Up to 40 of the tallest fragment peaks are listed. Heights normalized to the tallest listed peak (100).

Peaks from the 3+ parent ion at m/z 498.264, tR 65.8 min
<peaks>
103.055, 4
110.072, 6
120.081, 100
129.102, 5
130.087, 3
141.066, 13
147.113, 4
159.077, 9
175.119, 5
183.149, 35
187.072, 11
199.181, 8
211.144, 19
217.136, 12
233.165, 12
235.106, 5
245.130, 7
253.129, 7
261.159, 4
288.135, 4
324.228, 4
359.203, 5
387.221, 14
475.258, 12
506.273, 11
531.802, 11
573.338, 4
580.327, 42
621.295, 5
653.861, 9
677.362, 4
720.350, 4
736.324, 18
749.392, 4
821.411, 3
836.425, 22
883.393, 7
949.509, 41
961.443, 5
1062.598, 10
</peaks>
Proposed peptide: ADFPILSERPYGK
Confidence: high, 99%
Modified residues: none
Elemental formula: C69H105N17O20
Calculated monoisotopic mass: 1491.7722 Da
Matched intensity: 71%
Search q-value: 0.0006
Protein match: Cysteine desulfurase (EHO51_06795, A0A3G8M3C7)
Location: 18-30
Measured neutral mass: 1491.770 Da
Peak assignments: y1 (147.113) | y6 (749.392) | y7 (836.425) | y8 (949.509) | y8 2+ (475.258) | y9 (1062.598) | y9 2+ (531.802) | y10 2+ (580.327) | y10 3+ (387.221) | y11 2+ (653.861) | b2 (187.072) | y1-H2O (129.102) | y1-NH3 (130.087) | a2 (159.077) | internal PI-CO (183.149) | internal PI (211.144) | internal FP (245.130) | internal PIL (324.228) | imm(F) (120.081)

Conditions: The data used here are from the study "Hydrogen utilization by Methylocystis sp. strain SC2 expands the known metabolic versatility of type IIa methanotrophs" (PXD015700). The material is from Methylocystis hydrogenophila. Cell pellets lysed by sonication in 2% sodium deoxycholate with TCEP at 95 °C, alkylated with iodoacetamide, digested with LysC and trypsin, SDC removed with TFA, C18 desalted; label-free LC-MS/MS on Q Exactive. Sample details: strain: SC2; material: cells. Digested with trypsin. Measured on Q Exactive.